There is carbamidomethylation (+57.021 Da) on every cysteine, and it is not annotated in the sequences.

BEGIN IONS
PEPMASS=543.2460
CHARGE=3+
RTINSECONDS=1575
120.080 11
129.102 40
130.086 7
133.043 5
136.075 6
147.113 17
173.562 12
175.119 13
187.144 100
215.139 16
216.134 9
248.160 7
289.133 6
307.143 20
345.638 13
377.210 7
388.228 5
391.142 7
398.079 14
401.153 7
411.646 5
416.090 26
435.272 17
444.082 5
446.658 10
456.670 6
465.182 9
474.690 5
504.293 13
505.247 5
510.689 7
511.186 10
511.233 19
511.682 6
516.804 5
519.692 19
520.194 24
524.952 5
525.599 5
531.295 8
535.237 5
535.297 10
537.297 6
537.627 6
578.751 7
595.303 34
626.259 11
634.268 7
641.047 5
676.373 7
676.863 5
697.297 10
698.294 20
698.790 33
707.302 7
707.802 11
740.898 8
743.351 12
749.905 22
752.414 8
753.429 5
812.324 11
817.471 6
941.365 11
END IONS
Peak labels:
mz,ion
147.113,y1
307.143,y2
511.233,y4
626.259,y5
697.297,y6
812.324,y7
941.365,y8
535.237,y9++
578.751,y10++
707.302,y12++
215.139,b2
129.102,y1-H2O
130.086,y1-NH3
289.133,y2-H2O
634.268,y11-H2O++
698.294,y12-H2O++
698.790,y12-NH3++
187.144,a2
120.080,immonium F
133.043,immonium C(cam)
707.802,y12++ iso1
What it could be:
  TLQESKEDADGFCK (prob. 99%)
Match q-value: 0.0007

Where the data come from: Proteins were subjected to digestion with trypsin. Note that the instrument was Orbitrap Fusion.